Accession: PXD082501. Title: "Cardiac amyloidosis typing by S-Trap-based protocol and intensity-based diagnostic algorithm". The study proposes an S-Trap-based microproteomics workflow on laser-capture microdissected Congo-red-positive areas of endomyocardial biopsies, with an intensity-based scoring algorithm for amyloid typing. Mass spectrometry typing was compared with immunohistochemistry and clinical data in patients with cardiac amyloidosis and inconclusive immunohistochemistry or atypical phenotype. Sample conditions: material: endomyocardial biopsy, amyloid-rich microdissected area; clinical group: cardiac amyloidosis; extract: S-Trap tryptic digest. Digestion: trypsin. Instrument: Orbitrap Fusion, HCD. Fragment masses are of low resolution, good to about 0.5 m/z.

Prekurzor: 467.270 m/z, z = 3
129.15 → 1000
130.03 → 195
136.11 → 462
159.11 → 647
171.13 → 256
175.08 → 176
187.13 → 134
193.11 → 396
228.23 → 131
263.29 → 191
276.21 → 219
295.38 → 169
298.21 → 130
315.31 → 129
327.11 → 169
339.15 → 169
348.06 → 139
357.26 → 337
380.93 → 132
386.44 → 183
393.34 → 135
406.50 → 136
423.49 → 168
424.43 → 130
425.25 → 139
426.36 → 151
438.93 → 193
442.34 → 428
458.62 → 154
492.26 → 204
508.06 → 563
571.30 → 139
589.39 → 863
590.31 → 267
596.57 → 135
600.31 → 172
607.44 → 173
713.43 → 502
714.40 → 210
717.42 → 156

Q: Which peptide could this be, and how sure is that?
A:
1) SVKAPTVKPSETR - 99%

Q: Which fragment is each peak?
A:
* 589.39 = y5
* 159.11 = a2
* 508.06 = y9^2+
* 590.31 = y5 13C
* 276.21 = y2
* 492.26 = y4
* 386.44 = b4
* 175.08 = y1
* 607.44 = y11^2+
* 339.15 = y9^3+
* 295.38 = y5^2+
* 717.42 = y6
* 571.30 = y5-H2O
* 406.50 = b8^2+
* 187.13 = b2
* 315.31 = b3

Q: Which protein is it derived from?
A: Titin (TTN, Q8WZ42), residues 858 to 870.

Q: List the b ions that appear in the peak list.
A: b2, b3, b4 and b8.